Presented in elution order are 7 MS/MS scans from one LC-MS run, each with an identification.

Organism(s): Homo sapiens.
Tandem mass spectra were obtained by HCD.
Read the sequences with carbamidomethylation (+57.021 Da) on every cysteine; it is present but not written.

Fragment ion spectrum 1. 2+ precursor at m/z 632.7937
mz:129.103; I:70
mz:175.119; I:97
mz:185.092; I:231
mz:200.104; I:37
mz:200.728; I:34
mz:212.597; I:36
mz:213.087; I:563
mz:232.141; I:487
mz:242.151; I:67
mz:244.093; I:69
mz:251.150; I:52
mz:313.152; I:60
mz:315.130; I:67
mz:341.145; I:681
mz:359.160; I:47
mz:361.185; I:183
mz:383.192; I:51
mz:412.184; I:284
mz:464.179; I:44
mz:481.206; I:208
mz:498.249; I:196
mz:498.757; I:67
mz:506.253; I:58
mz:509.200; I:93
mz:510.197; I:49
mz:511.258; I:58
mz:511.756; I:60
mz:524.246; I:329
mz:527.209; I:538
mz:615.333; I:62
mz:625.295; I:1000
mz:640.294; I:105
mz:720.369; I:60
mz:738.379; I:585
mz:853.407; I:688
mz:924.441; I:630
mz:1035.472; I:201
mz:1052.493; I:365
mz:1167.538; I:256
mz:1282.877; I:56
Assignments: 175.119 = y1 +R; 232.141 = y2 +G; 361.185 = y3 +E; 524.246 = y4 +Y; 625.295 = y5 +T; 313.152 = y5^2; 738.379 = y6 +I; 853.407 = y7 +D; 924.441 = y8 +A; 1052.493 = y9 +Q; 1167.538 = y10 +D; 213.087 = b2 +PD; 341.145 = b3 +Q; 412.184 = b4 +A; 527.209 = b5 +D; 640.294 = b6 +I; 720.369 = y6-H2O; 1035.472 = y9-NH3; 509.200 = b5-H2O; 185.092 = a2; 200.104 = int(QA); 244.093 = int(DQ); 315.130 = int(DQA)
Leading candidate: PDQADITYEGR
Match probability: 0.99
Modifications: none; Taxon: Homo sapiens; Precursor neutral mass: 1263.573 Da

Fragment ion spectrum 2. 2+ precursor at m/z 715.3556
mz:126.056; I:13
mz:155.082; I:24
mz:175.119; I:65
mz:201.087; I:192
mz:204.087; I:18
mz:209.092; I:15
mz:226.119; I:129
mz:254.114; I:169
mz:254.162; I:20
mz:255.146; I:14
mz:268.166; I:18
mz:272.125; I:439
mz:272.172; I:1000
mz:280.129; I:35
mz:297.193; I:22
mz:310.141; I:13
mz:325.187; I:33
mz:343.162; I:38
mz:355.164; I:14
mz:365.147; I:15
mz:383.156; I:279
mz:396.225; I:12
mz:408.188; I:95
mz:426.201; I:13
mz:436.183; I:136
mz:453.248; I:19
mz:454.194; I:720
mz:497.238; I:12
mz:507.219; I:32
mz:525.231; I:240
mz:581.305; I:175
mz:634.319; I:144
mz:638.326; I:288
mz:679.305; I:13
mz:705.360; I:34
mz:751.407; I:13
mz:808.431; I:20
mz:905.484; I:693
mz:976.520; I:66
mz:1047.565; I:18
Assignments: 175.119 = y1 +R; 272.172 = y2 +P; 581.305 = y5 +PPD; 638.326 = y6 +G; 751.407 = y7 +L; 808.431 = y8 +G; 905.484 = y9 +P; 453.248 = y9^2; 976.520 = y10 +A; 1047.565 = y11 +A; 254.114 = b3 +[Gln->pyro-Glu]-QAA; 383.156 = b4 +E; 454.194 = b5 +A; 525.231 = b6 +A; 679.305 = b8 +PG; 254.162 = y2-H2O; 255.146 = y2-NH3; 365.147 = b4-H2O; 436.183 = b5-H2O; 507.219 = b6-H2O; 155.082 = a2; 226.119 = a3; 355.164 = a4; 426.201 = a5; 497.238 = a6; 201.087 = int(AE); 268.166 = int(PGL); 272.125 = int(AAE); 310.141 = int(PPD); 325.187 = int(PGLG); 343.162 = int(AAEA)
Leading candidate: [Gln->pyro-Glu]-QAAEAAPGLGPPDPR
Match probability: 0.99
Modifications: cyclisation to pyroglutamate on the N-terminus; Taxon: Homo sapiens; Precursor neutral mass: 1428.697 Da

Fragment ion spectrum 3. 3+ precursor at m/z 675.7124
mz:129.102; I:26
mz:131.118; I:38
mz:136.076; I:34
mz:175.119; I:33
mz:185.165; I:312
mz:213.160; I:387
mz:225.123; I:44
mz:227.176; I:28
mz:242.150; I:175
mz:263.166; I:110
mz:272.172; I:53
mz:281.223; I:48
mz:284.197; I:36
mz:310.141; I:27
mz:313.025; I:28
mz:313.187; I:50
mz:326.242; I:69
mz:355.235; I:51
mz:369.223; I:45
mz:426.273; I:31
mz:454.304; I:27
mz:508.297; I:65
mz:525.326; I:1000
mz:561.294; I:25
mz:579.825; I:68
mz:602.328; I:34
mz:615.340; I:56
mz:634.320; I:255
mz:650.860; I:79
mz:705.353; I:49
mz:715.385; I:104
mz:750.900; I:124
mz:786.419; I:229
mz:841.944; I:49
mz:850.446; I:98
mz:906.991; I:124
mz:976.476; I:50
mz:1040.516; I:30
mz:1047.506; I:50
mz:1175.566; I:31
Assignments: 175.119 = y1 +R; 272.172 = y2 +P; 525.326 = y4 +PR; 263.166 = y4^2; 579.825 = y11^2; 615.340 = y12^2 +A; 650.860 = y13^2 +A; 715.385 = y14^2 +E; 750.900 = y15^2 +A; 786.419 = y16^2 +A; 850.446 = y17^2 +Q; 906.991 = y18^2 +L; 213.160 = b2 +VL; 326.242 = b3 +L; 454.304 = b4 +Q; 508.297 = y4-NH3; 185.165 = a2; 227.176 = int(LL); 242.150 = int(LQ); 310.141 = int(PPD); 313.187 = int(LQA); 355.235 = int(LLQ); 426.273 = int(LLQA)
Leading candidate: VLLQAAEAAPGLGPPDPRPR
Match probability: 0.99
Modifications: none; Taxon: Homo sapiens; Precursor neutral mass: 2024.115 Da

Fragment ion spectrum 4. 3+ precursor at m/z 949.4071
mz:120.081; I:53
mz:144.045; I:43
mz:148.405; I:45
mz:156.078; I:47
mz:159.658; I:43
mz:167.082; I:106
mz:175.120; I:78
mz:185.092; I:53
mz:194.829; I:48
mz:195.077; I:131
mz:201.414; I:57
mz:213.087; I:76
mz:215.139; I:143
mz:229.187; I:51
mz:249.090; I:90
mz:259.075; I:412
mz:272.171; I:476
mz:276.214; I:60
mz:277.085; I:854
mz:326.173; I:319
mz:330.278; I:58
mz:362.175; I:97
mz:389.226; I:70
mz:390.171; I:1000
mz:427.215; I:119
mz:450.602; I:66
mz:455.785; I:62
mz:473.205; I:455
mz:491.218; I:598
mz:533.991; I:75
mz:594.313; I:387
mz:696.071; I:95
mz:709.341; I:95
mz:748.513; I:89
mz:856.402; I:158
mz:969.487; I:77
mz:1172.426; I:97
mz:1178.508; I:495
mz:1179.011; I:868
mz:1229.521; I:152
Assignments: 175.120 = y1 +R; 272.171 = y2 +P; 594.313 = y5 +ANH; 709.341 = y6 +D; 856.402 = y7 +F; 969.487 = y8 +L; 1178.508 = y20^2; 277.085 = b2 +M[Oxidation]E; 390.171 = b3 +L; 491.218 = b4 +T; 213.087 = b2-CH4SO; 259.075 = b2-H2O; 326.173 = b3-CH4SO; 473.205 = b4-H2O; 249.090 = a2; 362.175 = a3; 215.139 = int(LT); 120.081 = immonium F; 1179.011 = y20^2 13C
Leading candidate: M[Oxidation]ELTPLEQDDEDDDNTLFDANHPR
Match probability: 0.90
Modifications: oxidation on M1; Taxon: Homo sapiens; Precursor neutral mass: 2845.199 Da

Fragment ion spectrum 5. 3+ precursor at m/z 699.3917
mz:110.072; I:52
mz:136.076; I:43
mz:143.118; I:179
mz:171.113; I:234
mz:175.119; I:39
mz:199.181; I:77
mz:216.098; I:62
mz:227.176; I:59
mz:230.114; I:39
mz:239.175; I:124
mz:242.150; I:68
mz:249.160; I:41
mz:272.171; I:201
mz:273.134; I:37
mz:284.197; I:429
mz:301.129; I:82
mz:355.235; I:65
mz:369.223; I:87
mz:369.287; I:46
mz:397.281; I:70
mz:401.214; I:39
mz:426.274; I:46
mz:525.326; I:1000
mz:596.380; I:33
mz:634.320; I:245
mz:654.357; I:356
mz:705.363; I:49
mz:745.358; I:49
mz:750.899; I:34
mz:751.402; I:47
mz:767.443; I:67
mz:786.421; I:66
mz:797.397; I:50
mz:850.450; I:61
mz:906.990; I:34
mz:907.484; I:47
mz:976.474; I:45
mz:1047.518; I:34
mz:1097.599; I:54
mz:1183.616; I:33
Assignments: 175.119 = y1 +R; 272.171 = y2 +P; 525.326 = y4 +PR; 750.899 = y15^2; 786.421 = y16^2 +A; 850.450 = y17^2 +Q; 906.990 = y18^2 +L; 171.113 = b2 +AV; 284.197 = b3 +L; 397.281 = b4 +L; 596.380 = b6 +QA; 143.118 = a2; 369.287 = a4; 199.181 = int(LL-CO); 227.176 = int(LL); 242.150 = int(LQ); 355.235 = int(LLQ); 426.274 = int(LLQA); 751.402 = y15^2 13C; 907.484 = y18^2 13C
Leading candidate: AVLLQAAEAAPGLGPPDPRPR
Match probability: 0.90
Modifications: none; Taxon: Homo sapiens; Precursor neutral mass: 2095.153 Da

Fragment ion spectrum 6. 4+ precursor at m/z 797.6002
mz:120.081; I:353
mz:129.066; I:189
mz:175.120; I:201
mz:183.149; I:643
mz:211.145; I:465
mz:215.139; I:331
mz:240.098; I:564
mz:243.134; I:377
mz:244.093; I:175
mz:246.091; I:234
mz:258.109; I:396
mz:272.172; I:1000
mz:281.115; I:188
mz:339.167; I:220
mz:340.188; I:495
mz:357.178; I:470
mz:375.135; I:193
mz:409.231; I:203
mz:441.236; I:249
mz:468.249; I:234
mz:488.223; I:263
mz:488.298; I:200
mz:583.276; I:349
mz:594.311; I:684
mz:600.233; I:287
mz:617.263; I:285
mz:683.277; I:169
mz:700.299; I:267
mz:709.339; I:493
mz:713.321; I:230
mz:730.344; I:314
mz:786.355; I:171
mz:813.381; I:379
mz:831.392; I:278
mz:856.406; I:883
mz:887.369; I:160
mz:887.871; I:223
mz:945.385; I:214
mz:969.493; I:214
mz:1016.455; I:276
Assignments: 175.120 = y1 +R; 272.172 = y2 +P; 409.231 = y3 +H; 594.311 = y5 +AN; 709.339 = y6 +D; 856.406 = y7 +F; 969.493 = y8 +L; 887.369 = y15^2; 243.134 = b2 +IE; 357.178 = b3 +N; 488.223 = b4 +M; 617.263 = b5 +E; 730.344 = b6 +L; 831.392 = b7 +T; 339.167 = b3-H2O; 600.233 = b5-NH3; 713.321 = b6-NH3; 813.381 = b7-H2O; 215.139 = a2; 183.149 = int(PL-CO); 211.145 = int(PL); 240.098 = int(EQ-H2O); 244.093 = int(EN); 246.091 = int(NM); 258.109 = int(EQ); 340.188 = int(PLE); 375.135 = int(ENM); 441.236 = int(ELTP); 468.249 = int(PLEQ); 583.276 = int(PLEQD); 120.081 = immonium F; 887.871 = y15^2 13C
Leading candidate: IENMELTPLEQDDEDDDNTLFDANHPR with an M+1 precursor
Match probability: 0.90
Modifications: none; Taxon: Homo sapiens; Precursor neutral mass: 3186.372 Da (M+1 peak)

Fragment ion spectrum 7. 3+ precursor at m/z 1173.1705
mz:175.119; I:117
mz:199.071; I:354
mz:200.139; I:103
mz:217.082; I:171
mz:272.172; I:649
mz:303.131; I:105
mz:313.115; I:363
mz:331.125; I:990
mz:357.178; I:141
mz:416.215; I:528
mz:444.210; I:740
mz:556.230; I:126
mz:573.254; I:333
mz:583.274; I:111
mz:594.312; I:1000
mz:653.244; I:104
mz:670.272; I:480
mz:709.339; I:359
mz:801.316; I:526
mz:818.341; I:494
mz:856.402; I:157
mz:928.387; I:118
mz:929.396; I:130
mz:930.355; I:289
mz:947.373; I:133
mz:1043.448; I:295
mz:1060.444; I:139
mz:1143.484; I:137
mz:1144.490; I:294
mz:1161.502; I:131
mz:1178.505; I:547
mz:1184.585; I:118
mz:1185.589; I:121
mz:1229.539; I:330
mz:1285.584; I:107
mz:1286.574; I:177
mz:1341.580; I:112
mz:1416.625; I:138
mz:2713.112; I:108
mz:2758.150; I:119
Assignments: 175.119 = y1 +R; 272.172 = y2 +P; 594.312 = y5 +ANH; 709.339 = y6 +D; 856.402 = y7 +F; 1184.585 = y10 +NTL; 1178.505 = y20^2; 1285.584 = y22^2 +LT; 217.082 = b2 +DT; 331.125 = b3 +N; 444.210 = b4 +I; 573.254 = b5 +E; 818.341 = b7 +NM; 947.373 = b8 +E; 1060.444 = b9 +L; 1161.502 = b10 +T; 1341.580 = y23-NH3^2; 199.071 = b2-H2O; 313.115 = b3-H2O; 556.230 = b5-NH3; 670.272 = b6-NH3; 801.316 = b7-NH3; 930.355 = b8-NH3; 1043.448 = b9-NH3; 1143.484 = b10-H2O; 1144.490 = b10-NH3; 303.131 = a3; 416.215 = a4; 357.178 = int(NIE); 583.274 = int(PLEQD); 1185.589 = y10 13C
Leading candidate: DTNIENMELTPLEQDDEDDDNTLFDANHPR with an M+1 precursor
Match probability: 0.90
Modifications: none; Taxon: Homo sapiens; Precursor neutral mass: 3516.490 Da (M+1 peak)